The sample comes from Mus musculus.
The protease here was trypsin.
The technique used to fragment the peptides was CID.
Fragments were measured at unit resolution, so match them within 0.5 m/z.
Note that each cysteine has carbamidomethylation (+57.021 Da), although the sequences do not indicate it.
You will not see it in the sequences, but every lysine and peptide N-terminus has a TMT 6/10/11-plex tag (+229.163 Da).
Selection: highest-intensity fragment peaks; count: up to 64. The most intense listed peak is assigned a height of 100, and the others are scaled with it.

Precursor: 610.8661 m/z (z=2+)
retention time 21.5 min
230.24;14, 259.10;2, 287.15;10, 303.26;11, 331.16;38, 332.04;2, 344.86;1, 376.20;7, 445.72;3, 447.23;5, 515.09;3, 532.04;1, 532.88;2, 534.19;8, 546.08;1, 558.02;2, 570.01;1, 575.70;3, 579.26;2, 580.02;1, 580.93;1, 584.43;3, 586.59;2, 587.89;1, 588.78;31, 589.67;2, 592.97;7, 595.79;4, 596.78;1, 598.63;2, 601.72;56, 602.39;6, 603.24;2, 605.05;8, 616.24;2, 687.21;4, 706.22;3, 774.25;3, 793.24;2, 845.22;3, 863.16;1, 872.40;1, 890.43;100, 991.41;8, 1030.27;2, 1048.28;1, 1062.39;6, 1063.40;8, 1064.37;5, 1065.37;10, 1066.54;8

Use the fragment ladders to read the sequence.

Precursor record: m/z 610.8661 | charge 2+ | neutral mass 1219.718 Da.

y ions read from the C-terminal end; the starting point is water plus a proton (19.018):
y1 376.20: +357.18 = K(+229.16)
y2 447.23: +71.03 = A
y3 534.19: +86.96 = S
y4 605.05: +70.86 = A
y5 706.22: +101.17 = T
y6 793.24: +87.02 = S
y7 890.43: +97.19 = P
From the end of the y ladder to the whole peptide (MH+): 330.29 = T with the terminal +229.16

The b-ion series, read from the N-terminus, with a start of 1.007 (one proton):
b1 331.16: +330.15 = T with the terminal +229.16
b3 515.09: +183.93 = a gap, perhaps A + L/I, or P + S
b5 687.21: +172.12 = a gap, perhaps A + T, or D + G
b6 774.25: +87.04 = S
b7 845.22: +70.97 = A
Beyond the last b ion, up to the whole peptide (MH+, less water): 357.49 = K(+229.16)

Peptide: TPSTASAK | calculated mass: 1219.718 Da.

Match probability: 0.99
Ions assigned: 303.26 -> y4++ or a1 | 331.16 -> b1 | 376.20 -> y1 | 445.72 -> y7++ | 447.23 -> y2 | 515.09 -> b3 | 534.19 -> y3 | 601.72 -> precursor-H2O++ | 605.05 -> y4 | 687.21 -> b5 | 706.22 -> y5 | 774.25 -> b6 | 793.24 -> y6 | 845.22 -> b7 | 890.43 -> y7